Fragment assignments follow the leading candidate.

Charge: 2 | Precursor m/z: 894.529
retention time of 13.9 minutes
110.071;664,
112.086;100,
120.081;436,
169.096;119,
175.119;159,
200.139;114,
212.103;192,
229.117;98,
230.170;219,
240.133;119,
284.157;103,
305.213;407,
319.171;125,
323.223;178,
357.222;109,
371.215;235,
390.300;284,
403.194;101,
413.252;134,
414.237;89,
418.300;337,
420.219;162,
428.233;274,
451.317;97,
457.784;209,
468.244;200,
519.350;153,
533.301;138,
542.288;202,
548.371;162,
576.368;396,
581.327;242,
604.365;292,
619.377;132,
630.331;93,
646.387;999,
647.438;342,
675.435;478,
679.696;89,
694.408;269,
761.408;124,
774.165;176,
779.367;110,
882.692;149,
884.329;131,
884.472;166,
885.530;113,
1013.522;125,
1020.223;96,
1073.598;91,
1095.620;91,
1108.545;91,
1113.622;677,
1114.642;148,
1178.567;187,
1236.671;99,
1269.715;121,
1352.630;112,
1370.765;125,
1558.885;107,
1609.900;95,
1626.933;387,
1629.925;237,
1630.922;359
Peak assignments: 175.12 = y1 +R; 319.17 = y3 +SG; 420.22 = y4 +T; 533.30 = y5 +I; 646.39 = y6 +L; 761.41 = y7 +D; 1113.62 = y11; 1269.72 = y13 +GV; 1370.77 = y14 +T; 418.30 = b1 +(tmtpro)-L; 519.35 = b2 +T; 576.37 = b3 +G; 675.44 = b4 +V; 403.19 = y4-NH3; 1095.62 = y11-H2O; 390.30 = a1; 548.37 = a3; 647.44 = a4; 885.53 = p-H2O 2+; 240.13 = int PAA; 468.24 = int PAALD; 581.33 = int PAALDL; 112.09 = R-NH3 immonium; 305.21 = whole tag
Ranked matches: {"(tmtpro)-LTGVPAALDLITSGR": "99%"}
PTMs: a TMTpro tag on the N-terminus
Elemental formula: C73[13C]7H139N19[15N]2O24
Calculated mass: 1787.0477 Da
Intensity explained: 46%
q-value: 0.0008
Protein: Peroxisomal bifunctional enzyme (EHHADH, Q08426)
Position in protein: 142-156
Taxon: Homo sapiens

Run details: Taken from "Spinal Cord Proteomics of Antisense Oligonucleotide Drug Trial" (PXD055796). Organism of origin: Homo sapiens. The sample: run type: fraction series; material: spinal cord tissue; extract: high-pH reversed-phase peptide fraction; fraction: 24. Enzymatic digestion was performed using trypsin. Acquisition: HCD on Orbitrap Astral.